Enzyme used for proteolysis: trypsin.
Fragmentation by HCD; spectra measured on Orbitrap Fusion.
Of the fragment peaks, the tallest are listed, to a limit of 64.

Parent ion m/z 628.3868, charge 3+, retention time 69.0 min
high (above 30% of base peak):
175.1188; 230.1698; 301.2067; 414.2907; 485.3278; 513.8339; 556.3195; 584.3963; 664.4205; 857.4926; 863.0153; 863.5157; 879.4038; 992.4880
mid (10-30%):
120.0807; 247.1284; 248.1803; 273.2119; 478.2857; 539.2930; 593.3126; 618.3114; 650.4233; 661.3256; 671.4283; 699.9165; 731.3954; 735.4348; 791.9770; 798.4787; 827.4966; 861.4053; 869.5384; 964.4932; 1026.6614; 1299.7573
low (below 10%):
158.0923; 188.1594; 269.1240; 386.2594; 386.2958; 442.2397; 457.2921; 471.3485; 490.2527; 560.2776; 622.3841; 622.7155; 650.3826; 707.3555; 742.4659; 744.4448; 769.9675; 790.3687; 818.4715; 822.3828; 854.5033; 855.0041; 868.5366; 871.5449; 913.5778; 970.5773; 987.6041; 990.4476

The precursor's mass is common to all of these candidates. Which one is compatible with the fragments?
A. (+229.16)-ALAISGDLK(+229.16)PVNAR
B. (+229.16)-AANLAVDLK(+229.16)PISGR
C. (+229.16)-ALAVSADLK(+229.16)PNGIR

Answer: C

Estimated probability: 0.99
Annotated peaks: 158.0923: y1-NH3 | 175.1188: y1 | 230.1698: intact tag | 269.1240: PNG internal | 273.2119: a1 | 301.2067: b1 | 386.2958: a2 | 414.2907: b2 | 442.2397: y4-NH3 | 457.2921: y6²⁺ | 471.3485: LK(+229.16) internal | 485.3278: b3 | 513.8339: y7²⁺ | 539.2930: y5-NH3 | 556.3195: y5 | 584.3963: b4 | 622.3841: prec-H2O³⁺ | 622.7155: prec-NH3³⁺ | 650.3826: y10²⁺ | 664.4205: b9²⁺ | 671.4283: b5 | 699.9165: y11²⁺ | 735.4348: y12²⁺ | 742.4659: b6 | 769.9675: b11²⁺ | 791.9770: y13²⁺ | 798.4787: b12²⁺ | 857.4926: b7 | 913.5778: y6 | 970.5773: b8 | 1026.6614: y7 | 1299.7573: y10